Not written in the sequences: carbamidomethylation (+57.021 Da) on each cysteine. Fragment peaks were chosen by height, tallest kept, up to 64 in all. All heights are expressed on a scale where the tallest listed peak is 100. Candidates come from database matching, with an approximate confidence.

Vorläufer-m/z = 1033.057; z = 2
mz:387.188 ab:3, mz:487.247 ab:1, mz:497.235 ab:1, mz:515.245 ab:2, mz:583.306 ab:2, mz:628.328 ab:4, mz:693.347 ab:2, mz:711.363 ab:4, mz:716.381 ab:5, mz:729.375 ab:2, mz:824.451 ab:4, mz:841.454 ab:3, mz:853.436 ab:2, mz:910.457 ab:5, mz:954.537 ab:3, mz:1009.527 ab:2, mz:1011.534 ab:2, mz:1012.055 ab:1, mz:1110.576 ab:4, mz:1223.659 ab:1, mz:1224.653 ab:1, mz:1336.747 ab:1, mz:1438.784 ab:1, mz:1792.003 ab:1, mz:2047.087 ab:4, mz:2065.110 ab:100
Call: SADIQLTLITVGHPETELK (confidence 99%)
Elemental formula: C91H153N23O31
Calculated monoisotopic mass: 2064.1103 Da
Matched intensity: 90%
Cleavages seen: 11 of 18
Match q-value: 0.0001
From protein: Phospholipase A1 member A (LOC113053400, A0A6P6KRQ9)
Location: 355-373
Stretches of unproven order: S1-D3, P14-K19
Fragment assignments: 387.19 is b4 | 487.25 is a5 | 497.24 is b5-18 | 515.25 is b5 | 628.33 is b6 | 711.36 is b7-18 | 716.38 is y6 | 729.38 is b7 | 824.45 is b8-18 | 853.44 is y7 | 910.46 is y8 | 1009.53 is y9 | 1110.58 is y10 | 1223.66 is y11 | 1224.65 is y11 13C | 1336.75 is y12 | 1792.00 is y16 | 2065.11 is p

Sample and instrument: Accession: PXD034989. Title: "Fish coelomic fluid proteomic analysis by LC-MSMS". Peptides were generated by digestion with trypsin. These spectra were measured on timsTOF Pro.